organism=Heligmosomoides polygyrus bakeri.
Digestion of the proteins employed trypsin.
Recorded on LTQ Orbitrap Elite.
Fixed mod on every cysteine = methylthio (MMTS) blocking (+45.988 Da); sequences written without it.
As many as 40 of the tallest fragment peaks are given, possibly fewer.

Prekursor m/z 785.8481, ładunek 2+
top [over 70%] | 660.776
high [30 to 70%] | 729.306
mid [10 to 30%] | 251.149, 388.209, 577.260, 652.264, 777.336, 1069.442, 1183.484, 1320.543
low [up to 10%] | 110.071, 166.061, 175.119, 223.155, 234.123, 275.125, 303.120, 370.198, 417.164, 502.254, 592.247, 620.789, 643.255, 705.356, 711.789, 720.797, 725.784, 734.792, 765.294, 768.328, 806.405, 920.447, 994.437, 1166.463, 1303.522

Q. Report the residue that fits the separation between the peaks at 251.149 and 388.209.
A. The step is 137.060; histidine (H) has residue mass 137.059 and matches it.

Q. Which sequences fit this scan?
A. IHHNCNTKPGCVR
Posterior probability: 99%

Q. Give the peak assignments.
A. [(110.071, "immonium H"), (175.119, "y1"), (223.155, "a2"), (251.149, "b2"), (275.125, "int HH"), (370.198, "b3-H2O"), (388.209, "b3"), (502.254, "b4"), (577.260, "y5"), (592.247, "y10++"), (652.264, "y11-NH3++"), (660.776, "y11++"), (705.356, "y6"), (720.797, "y12-NH3++"), (729.306, "y12++"), (765.294, "b6"), (777.336, "prec-NH3++"), (806.405, "y7"), (920.447, "y8"), (994.437, "b8"), (1069.442, "y9"), (1166.463, "y10-NH3"), (1183.484, "y10"), (1303.522, "y11-NH3"), (1320.543, "y11")]

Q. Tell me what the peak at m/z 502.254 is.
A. mz=502.254; ion=b4; description=the first 4 residues (IHHN), charge 1+

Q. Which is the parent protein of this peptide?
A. Transthyretin-like family protein (HPBE_LOCUS9297, A0A183FP05), residues 85 to 97.